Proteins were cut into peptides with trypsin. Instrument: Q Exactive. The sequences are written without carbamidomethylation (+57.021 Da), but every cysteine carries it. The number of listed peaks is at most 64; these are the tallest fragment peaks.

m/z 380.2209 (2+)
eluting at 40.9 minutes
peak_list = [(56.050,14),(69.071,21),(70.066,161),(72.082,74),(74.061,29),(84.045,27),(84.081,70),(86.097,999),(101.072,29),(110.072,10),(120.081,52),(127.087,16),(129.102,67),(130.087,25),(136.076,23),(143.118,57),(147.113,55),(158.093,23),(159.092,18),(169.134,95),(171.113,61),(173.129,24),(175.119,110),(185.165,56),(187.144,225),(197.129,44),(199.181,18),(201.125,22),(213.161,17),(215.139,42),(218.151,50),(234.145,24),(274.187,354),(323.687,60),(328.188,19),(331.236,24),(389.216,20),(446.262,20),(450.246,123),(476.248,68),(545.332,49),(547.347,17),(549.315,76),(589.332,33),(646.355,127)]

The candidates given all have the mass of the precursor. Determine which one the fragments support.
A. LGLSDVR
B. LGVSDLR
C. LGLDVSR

Answer: A
Matched b and y ions by option: 7 for A, 4 for B and 5 for C.

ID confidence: 0.99
Interpreted peaks:
72.082 immonium V
86.097 immonium L/I
143.118 a2
158.093 y1-NH3
171.113 b2
173.129 LS-CO internal
175.119 y1
201.125 LS internal
274.187 y2
389.216 y3
476.248 y4
589.332 y5
646.355 y6